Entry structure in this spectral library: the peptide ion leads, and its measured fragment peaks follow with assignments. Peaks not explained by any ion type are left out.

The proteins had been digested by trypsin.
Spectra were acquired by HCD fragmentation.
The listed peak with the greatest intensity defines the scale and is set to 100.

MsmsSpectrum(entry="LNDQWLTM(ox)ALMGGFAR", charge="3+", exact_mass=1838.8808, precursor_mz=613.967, mz=np.array([120.081,158.094,159.092,175.120,191.087,197.130,211.109,215.139,219.081,228.135,229.130,231.080,244.094,249.092,262.119,320.128,343.162,358.137,450.247,471.222,490.244,507.270,544.218,621.285,629.312,638.310,657.301,751.396,770.387,822.432,853.427,905.469,1070.523,1071.501,1089.512]), abundance=np.array([52,5,12,31,4,6,4,6,6,12,8,7,8,8,7,8,7,7,13,7,5,87,5,6,5,100,16,27,7,27,11,7,5,5,5]), assignment=["Imm-F","y1-NH3","Imm-W","y1","int. M(ox)A-CO","int. LT-H2O","b2-NH3","int. LT","int. M(ox)A","b2","y2-NH3","int. TM(ox)-H2O","int. DQ","int. TM(ox)","int. GGF","int. TM(ox)A","b3","int. NDQ","y4","b4","y5-NH3","y5","int. NDQW","y6-NH3","a5","y6","b5","y7","b6","y8","b7-H2O","y9-CH4SO","y10","b9-H2O","b9"])
Estimated confidence: 99%

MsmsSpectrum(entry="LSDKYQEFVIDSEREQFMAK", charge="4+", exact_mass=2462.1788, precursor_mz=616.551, mz=np.array([120.081,129.103,130.087,136.076,147.113,173.129,183.114,200.140,201.124,218.151,349.193,494.223,563.270,620.787,677.336,726.862,784.042,800.399,864.415,928.953,1010.487,1240.564,1353.657]), abundance=np.array([100,86,26,51,44,16,8,23,18,18,6,6,10,11,21,11,5,9,11,8,9,7,6]), assignment=["Imm-F","y1-H2O","y1-NH3","Imm-Y","y1","a2","b2-H2O","y2-H2O","b2","y2","y3","int. SDKY","y9++","y10++","y11++","y12++","y19+++","y13++","b7","y15++","y16++","y10","y11"])
Estimated confidence: 99%

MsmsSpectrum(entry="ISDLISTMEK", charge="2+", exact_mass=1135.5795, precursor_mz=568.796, mz=np.array([129.103,130.087,147.114,173.129,183.114,199.182,201.124,227.176,229.120,258.145,261.092,276.157,284.161,298.141,302.118,302.173,316.151,320.129,342.204,401.242,407.197,411.228,429.237,449.172,508.245,577.269,595.278,821.447,936.475,1005.501,1023.504]), abundance=np.array([27,11,28,66,9,11,56,9,10,18,10,23,12,39,11,7,94,6,11,15,29,7,21,9,34,6,100,30,46,9,74]), assignment=["y1-H2O","y1-NH3","y1","a2","b2-H2O","int. LI-CO","b2","int. LI","int. DL","y2-H2O","int. ME","y2","int. IST-H2O","y5++","int. STM-H2O","int. IST","b3","int. STM","int. DLI","a4","y3","y7++","b4","int. STME","y4","y5-H2O","y5","y7","y8","y9-H2O","y9"])
Estimated confidence: 99%

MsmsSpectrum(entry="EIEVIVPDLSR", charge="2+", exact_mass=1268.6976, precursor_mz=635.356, mz=np.array([158.094,175.120,215.140,225.125,243.135,326.173,354.168,372.178,375.239,453.238,471.247,587.318,686.386,799.474,898.549]), abundance=np.array([22,100,94,27,34,18,30,26,31,20,20,82,54,60,28]), assignment=["y1-NH3","y1","a2","b2-H2O","b2","int. PDL","b3-H2O","b3","y3","b4-H2O","b4","y5","y6","y7","y8"])
Estimated confidence: 99%